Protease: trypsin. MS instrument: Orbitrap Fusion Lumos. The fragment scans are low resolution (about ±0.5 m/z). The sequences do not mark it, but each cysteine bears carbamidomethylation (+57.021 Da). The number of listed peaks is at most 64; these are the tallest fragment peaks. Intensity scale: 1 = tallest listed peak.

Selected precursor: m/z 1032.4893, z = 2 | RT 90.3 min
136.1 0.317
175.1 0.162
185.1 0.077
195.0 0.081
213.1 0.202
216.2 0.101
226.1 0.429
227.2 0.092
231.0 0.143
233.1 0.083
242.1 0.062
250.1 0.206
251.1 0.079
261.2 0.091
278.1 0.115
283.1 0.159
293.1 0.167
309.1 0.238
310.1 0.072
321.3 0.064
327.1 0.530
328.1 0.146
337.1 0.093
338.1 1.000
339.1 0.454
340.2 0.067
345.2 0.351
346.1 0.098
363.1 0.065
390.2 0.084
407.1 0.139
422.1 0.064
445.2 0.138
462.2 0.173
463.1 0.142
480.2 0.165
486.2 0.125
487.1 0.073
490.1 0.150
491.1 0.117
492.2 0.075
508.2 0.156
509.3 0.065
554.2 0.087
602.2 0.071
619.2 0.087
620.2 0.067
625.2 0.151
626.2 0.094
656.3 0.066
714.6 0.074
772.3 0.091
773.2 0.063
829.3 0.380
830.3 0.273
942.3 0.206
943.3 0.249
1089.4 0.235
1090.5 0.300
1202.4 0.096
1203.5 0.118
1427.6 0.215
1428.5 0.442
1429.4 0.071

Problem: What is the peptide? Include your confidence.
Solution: ETNYEPQLFLGFATDYR
Estimated confidence: 99%
Other possibilities: none found

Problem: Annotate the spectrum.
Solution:
m/z 338.1: y2
m/z 327.1: b3-H2O
m/z 829.3: y7
m/z 345.2: b3
m/z 136.1: imm Y
m/z 1089.4: y9
m/z 1427.6: y12
m/z 942.3: y8
m/z 213.1: b2-H2O
m/z 480.2: a4
m/z 175.1: y1
m/z 508.2: b4
m/z 625.2: y5
m/z 490.1: b4-H2O
m/z 231.0: b2
m/z 1202.4: y10
m/z 772.3: y6
m/z 554.2: y4
m/z 619.2: b5-H2O
m/z 714.6: y12 2+
m/z 602.2: y10 2+
m/z 509.3: b4 iso1
m/z 321.3: y2-NH3

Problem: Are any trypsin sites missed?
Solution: None were missed.

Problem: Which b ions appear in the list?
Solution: b2, b3 and b4.

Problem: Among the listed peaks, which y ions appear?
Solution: y1, y2, y4, y5, y6, y7, y8, y9, y10 and y12.